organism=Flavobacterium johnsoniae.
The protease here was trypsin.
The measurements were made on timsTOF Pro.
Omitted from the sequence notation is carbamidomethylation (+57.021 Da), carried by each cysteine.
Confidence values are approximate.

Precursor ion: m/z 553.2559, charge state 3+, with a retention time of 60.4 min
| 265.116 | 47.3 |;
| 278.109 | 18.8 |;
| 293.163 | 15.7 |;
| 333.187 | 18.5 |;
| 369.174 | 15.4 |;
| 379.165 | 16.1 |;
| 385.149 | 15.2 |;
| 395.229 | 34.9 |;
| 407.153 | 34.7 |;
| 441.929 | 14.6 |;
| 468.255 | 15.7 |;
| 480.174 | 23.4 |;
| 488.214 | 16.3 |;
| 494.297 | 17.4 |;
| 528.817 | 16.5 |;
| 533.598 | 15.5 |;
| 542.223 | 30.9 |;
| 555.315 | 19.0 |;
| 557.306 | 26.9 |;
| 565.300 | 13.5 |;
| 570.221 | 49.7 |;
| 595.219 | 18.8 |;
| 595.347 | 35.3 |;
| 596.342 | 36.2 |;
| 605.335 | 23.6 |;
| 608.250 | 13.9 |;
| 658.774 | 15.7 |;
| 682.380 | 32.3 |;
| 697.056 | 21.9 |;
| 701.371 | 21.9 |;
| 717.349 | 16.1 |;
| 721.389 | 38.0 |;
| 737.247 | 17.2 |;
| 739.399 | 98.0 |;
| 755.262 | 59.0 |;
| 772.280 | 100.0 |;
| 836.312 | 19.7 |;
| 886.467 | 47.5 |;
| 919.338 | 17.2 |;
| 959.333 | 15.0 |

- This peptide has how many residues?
  The peptide has 14 residues.

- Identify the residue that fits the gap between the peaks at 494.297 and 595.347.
  They sit 101.050 apart, and that matches threonine (T) (residue mass 101.048).

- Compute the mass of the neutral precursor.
  The neutral mass is 1656.746 Da, from (m/z − 1.00728) × 3.

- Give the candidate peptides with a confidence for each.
  YENYSDFGSTVTFK (0.90)

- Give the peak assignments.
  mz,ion
265.116,a2
379.165,a3
395.229,y3
407.153,b3
480.174,int. NYSD
494.297,y4
542.223,a4
570.221,b4
595.347,y5
682.380,y6
721.389,y7-H2O
739.399,y7
772.280,b6
886.467,y8
919.338,b7
959.333,b8-NH3

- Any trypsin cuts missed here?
  None were missed.

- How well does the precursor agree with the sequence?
  The error is +9.1 ppm relative to the theoretical m/z of 553.2509.

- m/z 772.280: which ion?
  The peak at m/z 772.280 comes from b6, that is, the first 6 residues (YENYSD), charge 1+.

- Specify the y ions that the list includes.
  y3, y4, y5, y6, y7 and y8.